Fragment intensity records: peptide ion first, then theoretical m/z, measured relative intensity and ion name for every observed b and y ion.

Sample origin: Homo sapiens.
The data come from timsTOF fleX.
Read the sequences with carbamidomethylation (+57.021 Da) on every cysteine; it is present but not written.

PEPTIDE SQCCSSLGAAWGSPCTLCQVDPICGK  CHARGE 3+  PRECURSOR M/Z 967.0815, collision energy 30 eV
364.1649 355 y3+
477.2490 319 y4+
538.7468 463 y9++
574.3018 811 y5+
645.8127 622 y11++
689.3287 434 y6+
710.2233 463 b6+
774.3544 449 y13++
788.3971 311 y7+
817.8704 297 y14++
823.3073 376 b7+
846.3811 999 y15++
880.3287 579 b8+
916.4557 166 y8+
939.4208 876 y16++
951.3659 282 b9+
974.9393 659 y17++
1010.4579 449 y18++
1022.4030 261 b10+
1038.9686 789 y19++
1076.4863 565 y9+
1095.5106 608 y20++
1139.0267 420 y21++
1182.5427 362 y22++
1189.5704 340 y10+
1208.4823 72 b11+
1265.5038 405 b12+
1290.6180 333 y11+
1352.5358 340 b13+
1547.7015 138 y13+
1691.7550 362 y15+

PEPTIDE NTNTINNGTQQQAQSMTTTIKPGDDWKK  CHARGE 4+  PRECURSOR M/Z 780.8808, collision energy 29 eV
216.0979 450 b2+
431.1885 534 b4+
461.2871 869 y3+
544.2725 404 b5+
576.3140 946 y4+
644.8484 625 y11++
658.3155 762 b6+
695.3723 907 y12++
760.8925 999 y13++
772.3584 458 b7+
804.4085 595 y14++
829.3799 534 b8+
845.4152 549 y7+
868.4378 816 y15++
903.9564 961 y16++
930.4276 84 b9+
967.9857 877 y17++
973.5101 206 y8+
1032.0149 541 y18++
1058.4861 412 b10+
1096.0442 488 y19++
1175.0789 511 y21++
1186.5447 496 b11+
1289.1217 648 y23++

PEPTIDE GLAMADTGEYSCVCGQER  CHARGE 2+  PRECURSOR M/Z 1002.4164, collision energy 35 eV
432.2201 318 y3+
489.2416 424 y4+
559.2545 136 b6+
649.2722 900 y5+
717.3236 431 b8+
748.3406 394 y6+
846.3662 439 b9+
908.3713 409 y7+
995.4033 999 y8+
1009.4295 242 b10+
1096.4615 136 b11+
1158.4667 189 y9+
1344.5308 288 y11+
1355.5607 76 b13+
1631.6425 250 y14+

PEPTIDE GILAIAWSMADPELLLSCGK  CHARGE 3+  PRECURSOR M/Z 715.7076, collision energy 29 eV
284.1969 390 b3+
355.2340 554 b4+
395.7282 402 y7++
451.1969 244 y4+
508.7759 414 y9++
539.3552 201 b6+
564.2810 999 y5+
667.3282 274 y12++
677.3651 414 y6+
710.8442 500 y13++
725.4344 353 b7+
790.4492 256 y7+
803.8839 360 y14++
812.4665 256 b8+
839.4024 402 y15++
919.4918 238 y8+
988.0050 475 y18++
1014.5441 140 b10+
1016.5445 286 y9+
1129.5710 299 b11+
1131.5714 256 y10+
1355.6664 366 b13+

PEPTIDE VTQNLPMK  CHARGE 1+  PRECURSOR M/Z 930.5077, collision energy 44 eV
329.1819 198 b3+
375.2061 999 y3+
443.2249 895 b4+
556.3090 659 b5+
730.3916 330 y6+

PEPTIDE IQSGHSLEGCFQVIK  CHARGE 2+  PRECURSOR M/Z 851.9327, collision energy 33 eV
610.2944 809 b6+
851.4444 682 y7+
852.4210 333 b8+
909.4424 999 b9+
980.4870 444 y8+
1069.4731 999 b10+
1216.5415 872 b11+

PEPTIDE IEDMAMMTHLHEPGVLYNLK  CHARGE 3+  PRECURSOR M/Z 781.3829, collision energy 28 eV
243.1339 755 b2+
358.1609 765 b3+
452.2686 595 y8++
516.7899 617 y9++
537.3031 266 y4+
560.2385 584 b5+
650.3872 755 y5+
655.7881 712 b11++
691.2789 691 b6+
710.3908 584 y12++
720.3094 606 b12++
749.4556 701 y6+
760.9146 819 y13++
806.4771 96 y7+
891.9551 978 y15++
903.5298 457 y8+
927.4737 627 y16++
992.9939 978 y17++
1050.5074 999 y18++
1060.4260 361 b9+
1098.5179 893 b19++
1115.0287 648 y19++
1169.6313 202 y10+

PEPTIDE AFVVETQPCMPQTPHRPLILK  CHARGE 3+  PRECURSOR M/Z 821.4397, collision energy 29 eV
219.1128 783 b2+
373.2809 351 y3+
417.2496 558 b4+
537.8428 738 y9++
546.2922 711 b5+
650.3984 765 y11++
715.9186 315 y12++
775.3985 369 b7+
844.4604 756 y14++
908.4897 972 y15++
959.0135 630 y16++
1023.5348 567 y17++
1073.0690 999 y18++
1122.6031 540 y19++
1260.5752 297 b11+

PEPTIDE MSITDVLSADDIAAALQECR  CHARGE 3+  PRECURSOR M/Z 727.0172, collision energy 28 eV
335.1496 999 y2+
666.8143 749 y12++
847.4091 874 y7+
847.4230 362 b8+
1332.6212 575 y12+

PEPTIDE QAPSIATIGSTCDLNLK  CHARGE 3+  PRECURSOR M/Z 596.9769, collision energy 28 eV
260.1969 179 y2+
374.2398 173 y3+
381.6944 293 y6++
432.2182 521 y7++
487.3239 275 y4+
497.2718 161 b5+
504.2449 56 y9++
560.7870 202 y10++
568.3090 176 b6+
602.3508 440 y5+
611.3108 243 y11++
669.3566 393 b7+
762.3815 170 y6+
782.4407 117 b8+
795.4138 313 y15++
839.4622 343 b9+
863.4291 351 y7+
926.4942 173 b10+
950.4612 343 y8+
1007.4826 999 y9+
1120.5667 120 y10+
1292.6515 217 y12+

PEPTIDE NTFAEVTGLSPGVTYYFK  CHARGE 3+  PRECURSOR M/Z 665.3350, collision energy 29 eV
294.1812 350 y2+
363.1663 209 b3+
487.7527 999 y8++
531.2687 380 y9++
563.2460 168 b5+
587.8108 268 y10++
620.3079 619 y4+
662.3144 231 b6+
666.8453 175 y12++
716.3796 429 y13++
721.3555 231 y5+
763.3621 183 b7+
780.9009 697 y14++
820.3835 306 b8+
877.4454 194 y7+
933.4677 317 b9+
974.4982 246 y8+
1020.4996 123 b10+
1061.5303 34 y9+
1174.6143 175 y10+
1231.6357 86 y11+
1332.6835 250 y12+